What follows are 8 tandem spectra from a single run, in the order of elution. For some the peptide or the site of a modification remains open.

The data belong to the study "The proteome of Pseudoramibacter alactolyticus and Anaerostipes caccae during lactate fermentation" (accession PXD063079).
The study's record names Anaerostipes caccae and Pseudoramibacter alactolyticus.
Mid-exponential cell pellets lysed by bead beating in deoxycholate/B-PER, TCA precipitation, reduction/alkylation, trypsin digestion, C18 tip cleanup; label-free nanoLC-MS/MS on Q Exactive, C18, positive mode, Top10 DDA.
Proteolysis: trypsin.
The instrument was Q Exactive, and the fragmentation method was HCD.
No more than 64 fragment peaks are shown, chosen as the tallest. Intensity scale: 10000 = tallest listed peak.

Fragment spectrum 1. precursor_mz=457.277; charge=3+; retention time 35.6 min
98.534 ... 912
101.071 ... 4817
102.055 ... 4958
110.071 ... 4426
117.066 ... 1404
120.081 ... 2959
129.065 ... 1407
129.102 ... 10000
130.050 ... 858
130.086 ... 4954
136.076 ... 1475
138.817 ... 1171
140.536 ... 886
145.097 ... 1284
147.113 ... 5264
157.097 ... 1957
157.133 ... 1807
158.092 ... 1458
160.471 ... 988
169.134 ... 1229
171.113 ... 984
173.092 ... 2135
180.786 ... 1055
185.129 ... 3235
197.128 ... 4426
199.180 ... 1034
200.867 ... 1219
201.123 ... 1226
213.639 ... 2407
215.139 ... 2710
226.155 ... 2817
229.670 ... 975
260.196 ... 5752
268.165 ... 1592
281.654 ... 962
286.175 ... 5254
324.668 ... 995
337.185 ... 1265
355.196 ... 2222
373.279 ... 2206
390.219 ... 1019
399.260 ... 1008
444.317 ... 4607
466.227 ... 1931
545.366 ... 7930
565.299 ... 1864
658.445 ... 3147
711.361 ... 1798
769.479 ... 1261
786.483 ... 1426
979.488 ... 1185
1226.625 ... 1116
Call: PKEVEQLTAILK selected as M+1
Estimated probability: 99%
Theoretical neutral mass: 1367.8024 Da
Observed mass: 1368.809 Da (M+1 peak)
Order not shown by the fragments: P1-K2, V4-Q6
Fragment assignments: imm(Q) (101.071), imm(E) (102.055), y(1)-H2O (129.102), y(1)-NH3 (130.086), y(1) (147.113), b(2) (226.155), y(2) (260.196), internal-LTA-H2O (268.165), internal-LTA (286.175), b(3)-H2O (337.185), b(3) (355.196), y(3) (373.279), internal-LTAI (399.260), y(4) (444.317), y(5) (545.366), b(5)-H2O (565.299), y(6) (658.445), b(6) (711.361), y(7)-NH3 (769.479)

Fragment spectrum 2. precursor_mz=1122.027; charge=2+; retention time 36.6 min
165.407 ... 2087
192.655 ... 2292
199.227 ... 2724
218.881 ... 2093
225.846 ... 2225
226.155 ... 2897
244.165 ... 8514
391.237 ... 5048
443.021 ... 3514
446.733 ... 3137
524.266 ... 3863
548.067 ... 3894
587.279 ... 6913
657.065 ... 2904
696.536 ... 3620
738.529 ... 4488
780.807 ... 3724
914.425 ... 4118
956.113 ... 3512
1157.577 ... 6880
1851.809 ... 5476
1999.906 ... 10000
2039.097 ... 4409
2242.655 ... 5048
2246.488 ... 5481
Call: TVRDDSGLVVDYETEGDFPK selected as M+1
Estimated probability: 60%
Observed mass: 2242.039 Da (M+1 peak)
Fragment assignments: y(2)-H2O (226.155), y(2) (244.165), y(3) (391.237), b(5) (587.279), b(11) (1157.577), b(17) (1851.809)

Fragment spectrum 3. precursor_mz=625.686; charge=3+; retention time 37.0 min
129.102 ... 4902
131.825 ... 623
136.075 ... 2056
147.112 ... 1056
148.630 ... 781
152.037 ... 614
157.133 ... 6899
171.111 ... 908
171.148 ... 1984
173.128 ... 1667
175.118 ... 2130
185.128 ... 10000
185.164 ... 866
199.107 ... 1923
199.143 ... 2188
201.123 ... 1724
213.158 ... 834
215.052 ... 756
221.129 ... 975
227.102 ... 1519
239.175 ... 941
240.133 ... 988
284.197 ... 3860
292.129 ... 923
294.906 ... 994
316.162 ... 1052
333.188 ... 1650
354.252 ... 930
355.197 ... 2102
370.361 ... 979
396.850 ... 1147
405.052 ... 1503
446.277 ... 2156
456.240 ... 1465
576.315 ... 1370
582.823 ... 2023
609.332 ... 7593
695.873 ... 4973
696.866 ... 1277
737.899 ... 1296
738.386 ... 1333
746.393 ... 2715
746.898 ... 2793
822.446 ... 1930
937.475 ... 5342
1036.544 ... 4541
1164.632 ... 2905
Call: ALVVTPEKVDNVYLSAR selected as M+1
Estimated probability: 99%
Theoretical neutral mass: 1873.0309 Da
Observed mass: 1874.036 Da (M+1 peak)
Order not shown by the fragments: A1-L2, P6-E7, N11-V12, S15-A16
Fragment assignments: imm(Y) (136.075), a(2) (157.133), internal-TP-CO (171.111), internal-VV-CO (171.148), internal-VT-CO (173.128), y(1) (175.118), b(2) (185.128), internal-LV-CO (185.164), internal-TP (199.107), internal-VV (199.143), internal-VT (201.123), internal-LV (213.158), internal-PE (227.102), b(3) (284.197), y(3)-NH3 (316.162), y(3) (333.188), internal-PEK (355.197), y(4) (446.277), y(10) 2+ (582.823), y(5) (609.332), y(12) 2+ (695.873), y(13) 2+ (746.393), y(13) 2+ isotope (746.898), y(7) (822.446), y(8) (937.475), y(9) (1036.544), y(10) (1164.632)

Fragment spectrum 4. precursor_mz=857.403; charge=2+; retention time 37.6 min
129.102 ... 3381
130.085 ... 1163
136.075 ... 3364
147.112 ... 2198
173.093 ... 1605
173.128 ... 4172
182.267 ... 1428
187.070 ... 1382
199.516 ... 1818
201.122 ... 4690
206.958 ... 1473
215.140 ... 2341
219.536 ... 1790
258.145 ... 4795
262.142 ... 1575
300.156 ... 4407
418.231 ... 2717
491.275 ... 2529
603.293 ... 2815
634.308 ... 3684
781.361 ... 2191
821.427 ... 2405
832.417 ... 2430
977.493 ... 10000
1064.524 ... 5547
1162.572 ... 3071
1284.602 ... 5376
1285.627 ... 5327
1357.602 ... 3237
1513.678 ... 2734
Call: ADLEGYSPVFSEGVDK selected as M+1
Estimated probability: 99%
Theoretical neutral mass: 1711.7941 Da
Observed mass: 1712.791 Da (M+1 peak)
Order not shown by the fragments: A1-D2, G5-Y6, P8-V9, S11-E12, G13-V14
Fragment assignments: y(1)-H2O (129.102), y(1)-NH3 (130.085), imm(Y) (136.075), y(1) (147.112), b(2) (187.070), y(2) (262.142), b(3) (300.156), y(4) (418.231), y(6) (634.308), y(7) (781.361), y(9) (977.493), y(10) (1064.524), y(12) (1284.602)

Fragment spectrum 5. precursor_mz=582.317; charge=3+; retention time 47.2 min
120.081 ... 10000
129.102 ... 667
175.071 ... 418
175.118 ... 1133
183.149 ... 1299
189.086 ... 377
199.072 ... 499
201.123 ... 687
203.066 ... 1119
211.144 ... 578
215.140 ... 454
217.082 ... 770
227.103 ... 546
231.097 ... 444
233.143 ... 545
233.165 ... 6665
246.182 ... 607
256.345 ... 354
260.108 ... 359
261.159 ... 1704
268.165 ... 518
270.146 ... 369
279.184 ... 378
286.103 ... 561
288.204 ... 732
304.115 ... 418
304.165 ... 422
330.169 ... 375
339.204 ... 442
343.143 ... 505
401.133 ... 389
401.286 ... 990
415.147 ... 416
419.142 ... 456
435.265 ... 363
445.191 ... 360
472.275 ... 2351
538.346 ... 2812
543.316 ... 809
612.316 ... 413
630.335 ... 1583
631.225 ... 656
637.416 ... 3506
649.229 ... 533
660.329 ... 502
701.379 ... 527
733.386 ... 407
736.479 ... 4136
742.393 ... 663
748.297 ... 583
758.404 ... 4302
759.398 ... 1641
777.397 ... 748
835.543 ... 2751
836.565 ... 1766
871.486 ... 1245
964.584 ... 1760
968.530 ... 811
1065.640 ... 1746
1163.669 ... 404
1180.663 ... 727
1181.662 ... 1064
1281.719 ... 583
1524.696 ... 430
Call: FLSDTDTEVVVHLIR selected as M+1
Estimated probability: 99%
Theoretical neutral mass: 1742.9203 Da
Observed mass: 1743.929 Da (M+1 peak)
Order not shown by the fragments: F1-L2, S3-D4
Fragment assignments: imm(F) (120.081), internal-SD-CO (175.071), y(1) (175.118), internal-DT-CO (189.086), internal-DT-H2O (199.072), internal-LS (201.123), internal-SD (203.066), internal-DT (217.082), internal-TE (231.097), a(2) (233.165), b(2) (261.159), internal-SDT-H2O (286.103), y(2) (288.204), internal-SDT (304.115), y(3) (401.286), internal-SDTD (419.142), internal-DTEV (445.191), y(4) (538.346), y(5) (637.416), y(13)-H2O 2+ (733.386), y(6) (736.479), y(13) 2+ (742.393), y(7) (835.543), y(8) (964.584), y(9) (1065.640), y(10) (1180.663), y(10) isotope (1181.662), y(11) (1281.719)

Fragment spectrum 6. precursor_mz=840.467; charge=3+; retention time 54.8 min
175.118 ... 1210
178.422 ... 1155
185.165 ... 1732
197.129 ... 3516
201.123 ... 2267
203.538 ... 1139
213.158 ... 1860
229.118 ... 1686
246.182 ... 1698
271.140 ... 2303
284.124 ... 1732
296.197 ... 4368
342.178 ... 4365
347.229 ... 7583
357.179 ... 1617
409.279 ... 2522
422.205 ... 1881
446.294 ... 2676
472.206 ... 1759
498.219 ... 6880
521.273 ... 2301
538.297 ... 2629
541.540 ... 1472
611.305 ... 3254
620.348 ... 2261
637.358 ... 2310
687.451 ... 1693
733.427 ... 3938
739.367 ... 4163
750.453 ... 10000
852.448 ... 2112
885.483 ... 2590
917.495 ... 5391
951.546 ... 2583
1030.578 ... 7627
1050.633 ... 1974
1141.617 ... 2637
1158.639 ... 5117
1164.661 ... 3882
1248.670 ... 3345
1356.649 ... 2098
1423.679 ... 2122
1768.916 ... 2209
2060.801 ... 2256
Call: VGNAPVVIPEGVDIQIDDQIVTVK selected as M+1
Estimated probability: 99%
Theoretical neutral mass: 2517.3690 Da
Observed mass: 2518.379 Da (M+1 peak)
Order not shown by the fragments: V1-N3, P5-V6, V7-I8, P9-I14, Q19-I20, V23-K24
Fragment assignments: internal-VI-CO (185.165), internal-PV (197.129), internal-VT (201.123), internal-VI (213.158), internal-DI (229.118), y(2) (246.182), b(3) (271.140), internal-PEG (284.124), internal-PVV (296.197), b(4) (342.178), y(3) (347.229), internal-DIQ (357.179), internal-PVVI (409.279), b(5)-NH3 (422.205), y(4) (446.294), internal-QIDD (472.206), internal-PEGVD (498.219), b(6)-NH3 (521.273), b(6) (538.297), internal-PEGVDI (611.305), b(7)-NH3 (620.348), y(6) (687.451), b(8)-NH3 (733.427), b(8) (750.453), y(8) (917.495), y(9) (1030.578), y(10)-NH3 (1141.617), y(10) (1158.639), y(16) (1768.916)

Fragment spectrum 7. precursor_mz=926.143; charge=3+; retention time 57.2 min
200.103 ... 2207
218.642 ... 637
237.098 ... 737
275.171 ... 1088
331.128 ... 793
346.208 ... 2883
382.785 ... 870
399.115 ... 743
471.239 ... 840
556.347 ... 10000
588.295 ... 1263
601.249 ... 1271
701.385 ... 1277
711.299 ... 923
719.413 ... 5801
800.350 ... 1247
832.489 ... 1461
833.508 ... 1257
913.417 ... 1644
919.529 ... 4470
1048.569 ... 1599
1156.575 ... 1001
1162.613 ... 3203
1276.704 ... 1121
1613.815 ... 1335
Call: AQGDDLEAIKTATDALNESLYPIAQK selected as M+1
Estimated probability: 90%
Theoretical neutral mass: 2774.3974 Da
Observed mass: 2775.407 Da (M+1 peak)
Order not shown by the fragments: A1-Q2, G3-A8, K10-L16, P22-I23, Q25-K26
Fragment assignments: b(2) (200.103), y(2) (275.171), internal-NES (331.128), y(3) (346.208), y(5) (556.347), b(7)-H2O (711.299), y(6) (719.413), b(8) (800.350), y(7) (832.489), b(9) (913.417), y(8) (919.529), y(9) (1048.569), y(10) (1162.613), b(16) (1613.815)

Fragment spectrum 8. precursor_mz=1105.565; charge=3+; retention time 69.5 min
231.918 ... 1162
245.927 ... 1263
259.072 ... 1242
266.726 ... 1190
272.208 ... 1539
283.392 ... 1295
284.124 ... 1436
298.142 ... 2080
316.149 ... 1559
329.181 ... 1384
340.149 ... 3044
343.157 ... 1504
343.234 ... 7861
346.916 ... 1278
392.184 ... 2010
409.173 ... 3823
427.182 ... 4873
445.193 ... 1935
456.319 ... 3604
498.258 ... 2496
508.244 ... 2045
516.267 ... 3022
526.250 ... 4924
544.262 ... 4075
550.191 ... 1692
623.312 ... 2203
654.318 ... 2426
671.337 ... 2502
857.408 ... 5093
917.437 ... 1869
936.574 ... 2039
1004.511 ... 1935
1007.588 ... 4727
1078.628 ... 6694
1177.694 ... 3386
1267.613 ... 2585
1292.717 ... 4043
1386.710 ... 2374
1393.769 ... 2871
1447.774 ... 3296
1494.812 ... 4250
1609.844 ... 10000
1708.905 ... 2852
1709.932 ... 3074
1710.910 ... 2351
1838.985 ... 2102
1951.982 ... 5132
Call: ELDSVLDYVNTLNEVDTTDVAATEHILPVK selected as M+1
Estimated probability: 85%
Theoretical neutral mass: 3312.6613 Da
Observed mass: 3313.673 Da (M+1 peak)
Order not shown by the fragments: E1-S4, L6-L12, N13-E14, A22-I26, P28-K30
Fragment assignments: internal-LDS-H2O (298.142), internal-LDS (316.149), internal-NTL (329.181), b(3)-H2O (340.149), y(3) (343.234), internal-LDY (392.184), b(4)-H2O (427.182), b(4) (445.193), y(4) (456.319), a(5) (516.267), b(5)-H2O (526.250), b(5) (544.262), y(9) (1007.588), y(10) (1078.628), y(11) (1177.694), y(12) (1292.717), y(13) (1393.769), y(14) (1494.812), y(15) (1609.844), y(16) (1708.905), y(18) (1951.982)